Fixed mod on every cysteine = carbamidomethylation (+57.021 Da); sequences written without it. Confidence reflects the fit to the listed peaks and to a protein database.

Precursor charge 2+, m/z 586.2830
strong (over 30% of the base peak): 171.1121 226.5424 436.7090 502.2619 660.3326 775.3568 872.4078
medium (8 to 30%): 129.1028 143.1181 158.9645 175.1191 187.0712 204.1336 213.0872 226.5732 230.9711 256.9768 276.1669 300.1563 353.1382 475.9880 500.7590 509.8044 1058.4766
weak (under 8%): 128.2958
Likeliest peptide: LGEPDSAPETR
Confidence in the match: firm, 99%
Not ruled out: none close
Modified residues: none | Chemical formula: C48H78N14O20 | Monoisotopic mass: 1170.5517 Da | Error: -0.2 ppm | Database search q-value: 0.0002 | Protein match: Haloacid dehalogenase (FOMPIDRAFT_143527, S8DTB1) | Residues: 213-223 | Measured neutral mass: 1170.551 Da
Assigned peaks: 143.1181 a2; 171.1121 b2; 175.1191 y1; 187.0712 internal GE; 213.0872 internal PD; 276.1669 y2; 300.1563 b3; 436.7090 y8^2; 502.2619 y4; 660.3326 y6; 775.3568 y7; 872.4078 y8; 1058.4766 y10

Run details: Organism(s): Fomitopsis pinicola. The peptides come from proteins digested with trypsin. Spectrometer: Orbitrap Exploris 480.